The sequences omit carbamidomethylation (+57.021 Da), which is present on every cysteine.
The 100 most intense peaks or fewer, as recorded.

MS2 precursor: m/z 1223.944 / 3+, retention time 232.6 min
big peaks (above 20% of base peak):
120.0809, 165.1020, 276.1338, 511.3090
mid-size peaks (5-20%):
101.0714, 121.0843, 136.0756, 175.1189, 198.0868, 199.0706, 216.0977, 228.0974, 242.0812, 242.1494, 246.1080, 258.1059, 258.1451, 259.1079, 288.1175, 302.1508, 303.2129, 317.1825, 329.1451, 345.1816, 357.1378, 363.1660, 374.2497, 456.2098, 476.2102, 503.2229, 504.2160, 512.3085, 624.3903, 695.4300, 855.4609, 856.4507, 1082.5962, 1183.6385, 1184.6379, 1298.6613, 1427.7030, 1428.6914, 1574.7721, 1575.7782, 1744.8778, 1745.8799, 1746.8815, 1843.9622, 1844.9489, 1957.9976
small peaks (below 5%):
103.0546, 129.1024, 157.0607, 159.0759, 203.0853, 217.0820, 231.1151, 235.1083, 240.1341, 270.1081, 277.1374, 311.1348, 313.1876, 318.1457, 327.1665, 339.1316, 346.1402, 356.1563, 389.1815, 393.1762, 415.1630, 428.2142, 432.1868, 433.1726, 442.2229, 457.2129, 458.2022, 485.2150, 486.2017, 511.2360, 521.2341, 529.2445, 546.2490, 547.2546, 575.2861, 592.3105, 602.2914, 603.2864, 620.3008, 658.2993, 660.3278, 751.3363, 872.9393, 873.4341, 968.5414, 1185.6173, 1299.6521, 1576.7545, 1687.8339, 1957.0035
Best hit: FQSSAVMALQEASEAYLVGLFEDTNLCAIHAKR (99%)
PTMs: only the fixed ones
Elemental formula: C161H253N43O51S2
Theoretical neutral mass: 3668.7967 Da
Bond coverage: 20 of 32
Source protein: Histone H3.2 (H3C15, Q71DI3)
Location: 85-117
Order not shown by the fragments: F1-Q2, S4-A5, A8-L17, G19-L20
Explained peaks: 120.08 imm(F); 276.13 b2; 511.31 y4; 175.12 y1; 259.11 b2-NH3; 228.10 internal-SSA-H2O; 1744.88 y15; 1183.64 y10; 1745.88 y15 iso1; 855.46 y7; 246.11 internal-SSA; 136.08 imm(Y); 363.17 b3; 1574.77 y13; 374.25 y3; 329.15 internal-QEA; 1575.78 y13 iso1; 1746.88 y15 iso2; 1184.64 y10 iso1; 302.15 internal-AVM; 695.43 y6; 121.08 imm(F) iso1; 216.10 internal-QS; 624.39 y5; 288.12 internal-EAS; 1427.70 y12; 199.07 internal-SE-H2O; 1298.66 y11; 503.22 b5-H2O; 242.15 internal-LQ; 101.07 imm(Q); 1082.60 y9; 198.09 internal-QS-H2O; 512.31 y4 iso1; 258.11 internal-QE; 258.15 internal-SAV; 1843.96 y16; 303.21 y2; 873.43 y15²⁺ iso1; 602.29 b6-H2O; 521.23 b5; 968.54 y8; 389.18 internal-SAVM; 620.30 b6; 433.17 b4-NH3; 270.11 internal-EAS-H2O; 346.14 b3-NH3; 203.09 internal-MA; 872.94 y15²⁺; 432.19 b4-H2O; 592.31 a6; 313.19 internal-ALQ; 231.12 internal-VM; 159.08 internal-SA; 240.13 internal-SAV-H2O; 217.08 internal-SE; 751.34 b7; 311.13 internal-QEA-H2O; 277.14 b2 iso1; 235.11 internal-AY

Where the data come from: Biological source: Homo sapiens. Conditions of this sample: material: peripheral blood mononuclear cells; treatment: inflammatory stimulation; extract: nuclear proteins; method: Q Exactive LC-MS/MS. The protein sample was treated with trypsin for digestion. The experiment used HCD for fragmentation.